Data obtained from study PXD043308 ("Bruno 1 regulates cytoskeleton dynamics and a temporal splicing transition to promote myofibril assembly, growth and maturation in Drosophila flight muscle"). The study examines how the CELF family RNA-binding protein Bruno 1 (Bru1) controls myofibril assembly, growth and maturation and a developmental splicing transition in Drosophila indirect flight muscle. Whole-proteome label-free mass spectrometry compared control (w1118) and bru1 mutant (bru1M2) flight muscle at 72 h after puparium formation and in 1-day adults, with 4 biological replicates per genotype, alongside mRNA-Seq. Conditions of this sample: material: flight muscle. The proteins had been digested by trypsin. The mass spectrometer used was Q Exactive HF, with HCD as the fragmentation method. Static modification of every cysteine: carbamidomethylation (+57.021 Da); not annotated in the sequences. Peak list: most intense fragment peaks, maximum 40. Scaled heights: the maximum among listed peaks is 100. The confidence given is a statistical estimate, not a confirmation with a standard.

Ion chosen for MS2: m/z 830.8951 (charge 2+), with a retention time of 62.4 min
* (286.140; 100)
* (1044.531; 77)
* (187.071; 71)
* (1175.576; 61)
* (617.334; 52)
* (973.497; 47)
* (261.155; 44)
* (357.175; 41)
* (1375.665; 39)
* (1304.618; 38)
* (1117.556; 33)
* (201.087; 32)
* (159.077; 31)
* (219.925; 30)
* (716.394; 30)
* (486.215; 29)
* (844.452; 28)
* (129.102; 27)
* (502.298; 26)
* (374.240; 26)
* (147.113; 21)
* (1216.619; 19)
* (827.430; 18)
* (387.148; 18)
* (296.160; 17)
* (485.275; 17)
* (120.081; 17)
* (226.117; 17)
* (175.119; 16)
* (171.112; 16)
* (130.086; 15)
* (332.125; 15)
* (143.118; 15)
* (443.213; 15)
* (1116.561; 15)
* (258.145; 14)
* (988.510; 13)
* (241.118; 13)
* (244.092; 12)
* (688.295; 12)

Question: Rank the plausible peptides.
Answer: DAVAEMAEQVDQLNK
Est. probability: 0.99
Not ruled out: none in contention

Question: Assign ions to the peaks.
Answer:
147.113  y1
261.155  y2
374.240  y3
502.298  y4
716.394  y6
844.452  y7
973.497  y8
1044.531  y9
1175.576  y10
1304.618  y11
1375.665  y12
187.071  b2
286.140  b3
357.175  b4
486.215  b5
688.295  b7
129.102  y1-H2O
130.086  y1-NH3
485.275  y4-NH3
827.430  y7-NH3
159.077  a2
258.145  a3
143.118  internal-AV-CO
171.112  internal-AV
201.087  internal-AE
244.092  internal-DQ
332.125  internal-AEM

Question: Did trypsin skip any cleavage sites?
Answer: There are none.

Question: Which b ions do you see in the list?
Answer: b2, b3, b4, b5 and b7.